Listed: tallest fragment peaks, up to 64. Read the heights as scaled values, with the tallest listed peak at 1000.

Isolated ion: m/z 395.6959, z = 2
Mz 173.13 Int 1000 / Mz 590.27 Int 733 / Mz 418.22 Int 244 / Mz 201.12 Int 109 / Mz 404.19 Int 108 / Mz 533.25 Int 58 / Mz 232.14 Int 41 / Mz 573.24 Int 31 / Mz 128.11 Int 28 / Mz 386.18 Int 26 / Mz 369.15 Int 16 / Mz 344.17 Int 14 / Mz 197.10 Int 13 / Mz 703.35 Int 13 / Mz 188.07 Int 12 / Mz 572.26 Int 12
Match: SLGN[+0.9840]GRW, 99%
Elemental formula: C34H51N11O11 | Calculated mass: 789.3770 Da | Mass error: +0.4 ppm | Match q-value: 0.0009 | From protein: 2',3'-cyclic-nucleotide 3'-phosphodiesterase (CNP, P09543) | Protein positions: 374-380 | Protein's organism: Homo sapiens
Ion assignments:
Mz 173.13 Int 1000 (a2) / Mz 590.27 Int 733 (y5) / Mz 418.22 Int 244 (y3) / Mz 201.12 Int 109 (b2) / Mz 404.19 Int 108 (unassigned) / Mz 533.25 Int 58 (y4) / Mz 232.14 Int 41 (unassigned) / Mz 573.24 Int 31 (y5-NH3) / Mz 128.11 Int 28 (unassigned) / Mz 386.18 Int 26 (internal-GN[+0.9840]GR) / Mz 369.15 Int 16 (unassigned) / Mz 344.17 Int 14 (y2-NH3) / Mz 197.10 Int 13 (unassigned) / Mz 703.35 Int 13 (y6) / Mz 188.07 Int 12 (unassigned) / Mz 572.26 Int 12 (unassigned)

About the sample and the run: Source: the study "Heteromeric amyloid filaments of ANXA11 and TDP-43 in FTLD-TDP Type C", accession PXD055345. Material from Homo sapiens was analysed. The peptides result from digestion with chymotrypsin. Mass spectrometer Q Exactive Plus, fragmentation HCD.